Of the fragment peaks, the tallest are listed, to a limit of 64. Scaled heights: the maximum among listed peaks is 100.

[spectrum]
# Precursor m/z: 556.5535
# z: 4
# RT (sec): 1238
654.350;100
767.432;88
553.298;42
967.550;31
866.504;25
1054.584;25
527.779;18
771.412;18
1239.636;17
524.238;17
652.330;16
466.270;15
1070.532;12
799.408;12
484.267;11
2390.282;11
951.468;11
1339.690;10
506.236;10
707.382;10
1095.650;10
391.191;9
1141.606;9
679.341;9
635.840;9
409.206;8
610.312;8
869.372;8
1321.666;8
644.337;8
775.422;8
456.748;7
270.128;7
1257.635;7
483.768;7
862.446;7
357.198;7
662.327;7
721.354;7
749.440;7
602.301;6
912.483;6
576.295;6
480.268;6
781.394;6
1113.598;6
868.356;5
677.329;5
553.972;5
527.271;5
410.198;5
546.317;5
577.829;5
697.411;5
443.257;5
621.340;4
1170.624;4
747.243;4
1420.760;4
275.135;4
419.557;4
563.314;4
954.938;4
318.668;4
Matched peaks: 466.270 y3; 553.298 y4; 654.350 y5; 767.432 y6; 866.504 y7; 967.550 y8; 484.267 y8^2; 1054.584 y9; 527.779 y9^2; 409.206 b4; 524.238 b5; 652.330 b6; 799.408 b7; 912.483 b8; 456.748 b8^2; 1070.532 b10; 419.557 b12^3; 679.341 b13^2; 318.668 y5-18^2; 749.440 y6-18; 506.236 b5-18; 781.394 b7-18; 391.191 b7-18^2; 483.768 b9-17^2; 527.271 b10-17^2; 576.295 b11-18^2; 1239.636 b12-17; 1339.690 b13-18; 771.412 a7
Call: HASLDKFLASVSTVLTSKYR (0.99)
Chemical formula: C100H163N27O30; Monoisotopic mass: 2222.2059 Da; Precursor mass error: -9.4 ppm; Bond coverage: 13 of 19; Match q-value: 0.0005; Precursor neutral mass: 2222.185 Da

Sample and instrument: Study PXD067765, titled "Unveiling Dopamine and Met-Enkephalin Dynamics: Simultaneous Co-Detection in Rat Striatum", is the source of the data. Sampled organism(s): Rattus norvegicus. The sample: material: striatal slice releasate; extract: C18 microbead capture. The experiment did not involve protease digestion of the sample. Data were collected on timsTOF Pro 2.